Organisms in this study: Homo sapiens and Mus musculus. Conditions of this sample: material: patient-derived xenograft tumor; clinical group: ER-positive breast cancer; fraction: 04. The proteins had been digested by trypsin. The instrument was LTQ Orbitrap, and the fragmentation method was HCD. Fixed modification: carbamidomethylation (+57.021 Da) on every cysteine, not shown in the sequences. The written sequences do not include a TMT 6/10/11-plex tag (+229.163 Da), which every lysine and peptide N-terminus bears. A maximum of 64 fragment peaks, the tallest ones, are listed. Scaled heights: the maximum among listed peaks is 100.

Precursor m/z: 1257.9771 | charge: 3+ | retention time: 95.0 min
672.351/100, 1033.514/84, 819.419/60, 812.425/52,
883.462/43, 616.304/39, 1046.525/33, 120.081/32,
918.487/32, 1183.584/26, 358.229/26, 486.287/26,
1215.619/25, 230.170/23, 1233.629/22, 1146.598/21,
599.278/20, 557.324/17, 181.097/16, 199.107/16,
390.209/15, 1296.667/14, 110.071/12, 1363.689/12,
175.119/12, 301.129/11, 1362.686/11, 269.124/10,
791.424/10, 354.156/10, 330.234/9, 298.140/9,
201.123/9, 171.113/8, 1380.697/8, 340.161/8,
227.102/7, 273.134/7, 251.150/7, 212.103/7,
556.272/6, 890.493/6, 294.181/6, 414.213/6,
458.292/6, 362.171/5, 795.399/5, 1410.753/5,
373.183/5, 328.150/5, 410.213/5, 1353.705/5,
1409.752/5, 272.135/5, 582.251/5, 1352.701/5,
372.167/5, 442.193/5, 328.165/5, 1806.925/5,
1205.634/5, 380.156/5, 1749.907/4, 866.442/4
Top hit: QQADFVDLSFPTISSTGPNGAIIHYAPVPETNR
ID confidence: 99%
Theoretical neutral mass: 3770.9107 Da
Error: -0.3 ppm
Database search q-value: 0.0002
Observed mass: 3770.909 Da
Peak labels: 110.07 is imm H, 120.08 is imm F, 171.11 is internal PT-CO, 175.12 is y1, 181.10 is internal PT-H2O, 199.11 is internal PT, 201.12 is internal LS, 212.10 is internal PN, 227.10 is internal PE, 230.17 is whole tag, 251.15 is internal IH, 269.12 is internal GPN, 272.14 is y2-NH3, 273.13 is internal HY-CO, 294.18 is internal PVP, 301.13 is internal HY, 328.15 is internal PET, 330.23 is a1, 340.16 is internal PNGA, 358.23 is b1, 362.17 is internal DFV, 372.17 is internal HYA, 373.18 is y3-NH3, 390.21 is y3, 414.21 is internal IHY, 442.19 is internal PETN, 458.29 is a2, 486.29 is b2, 557.32 is b3, 599.28 is y5-NH3, 616.30 is y5, 672.35 is b4, 791.42 is a5, 795.40 is y7-NH3, 812.43 is y7, 819.42 is b5, 866.44 is y8-NH3, 883.46 is y8, 890.49 is a6, 918.49 is b6, 1033.51 is b7, 1046.53 is y9, 1146.60 is b8, 1183.58 is y10, 1205.63 is a9, 1215.62 is b9-H2O, 1233.63 is b9, 1296.67 is y11, 1352.70 is a10, 1353.71 is a10 iso1, 1362.69 is b10-H2O, 1363.69 is b24^2, 1380.70 is b10, 1409.75 is y12, 1410.75 is y12 iso1